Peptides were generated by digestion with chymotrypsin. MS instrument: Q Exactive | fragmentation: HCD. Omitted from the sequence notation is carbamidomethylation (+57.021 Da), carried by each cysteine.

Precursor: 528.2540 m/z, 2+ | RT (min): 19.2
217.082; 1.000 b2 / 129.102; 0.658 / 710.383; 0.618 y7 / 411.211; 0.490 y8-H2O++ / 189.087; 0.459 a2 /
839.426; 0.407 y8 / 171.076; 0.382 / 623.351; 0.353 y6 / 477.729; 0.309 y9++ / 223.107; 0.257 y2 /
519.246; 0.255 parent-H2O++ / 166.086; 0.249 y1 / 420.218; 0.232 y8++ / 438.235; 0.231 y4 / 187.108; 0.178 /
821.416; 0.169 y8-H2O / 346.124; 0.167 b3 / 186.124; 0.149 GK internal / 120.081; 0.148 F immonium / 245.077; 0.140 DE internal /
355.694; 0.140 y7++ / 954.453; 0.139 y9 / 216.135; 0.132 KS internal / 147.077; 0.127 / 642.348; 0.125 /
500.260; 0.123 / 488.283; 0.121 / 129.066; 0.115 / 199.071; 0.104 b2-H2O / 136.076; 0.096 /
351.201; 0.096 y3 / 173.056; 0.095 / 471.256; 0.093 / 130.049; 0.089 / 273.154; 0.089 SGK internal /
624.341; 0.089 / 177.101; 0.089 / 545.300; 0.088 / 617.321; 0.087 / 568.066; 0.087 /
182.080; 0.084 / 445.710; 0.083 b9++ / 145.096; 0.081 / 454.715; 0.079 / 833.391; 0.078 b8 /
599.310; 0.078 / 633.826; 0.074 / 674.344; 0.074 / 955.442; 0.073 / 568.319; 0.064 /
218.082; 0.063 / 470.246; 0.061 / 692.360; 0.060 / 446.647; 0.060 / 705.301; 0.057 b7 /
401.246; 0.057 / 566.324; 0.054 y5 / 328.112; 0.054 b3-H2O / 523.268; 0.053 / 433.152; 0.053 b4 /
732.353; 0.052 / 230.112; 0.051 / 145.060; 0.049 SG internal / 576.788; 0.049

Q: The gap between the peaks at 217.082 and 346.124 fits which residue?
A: The two peaks differ by 129.042; this matches glutamate (E), residue mass 129.043.

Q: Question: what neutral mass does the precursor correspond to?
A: The value is 1054.493 Da, the product of (m/z − 1.00728) and 2.

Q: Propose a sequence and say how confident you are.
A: TDESGKSKGF (99%)

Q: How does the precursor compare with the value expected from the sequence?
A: Since the calculated m/z is 528.2538, the error works out to +0.3 ppm.

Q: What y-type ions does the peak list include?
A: y1, y2, y3, y4, y5, y6, y7, y8 and y9.

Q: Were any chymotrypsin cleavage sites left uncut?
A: None were missed.

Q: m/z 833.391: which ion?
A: The ion at m/z 833.391 is b8, corresponding to the first 8 residues (TDESGKSK), charge 1+.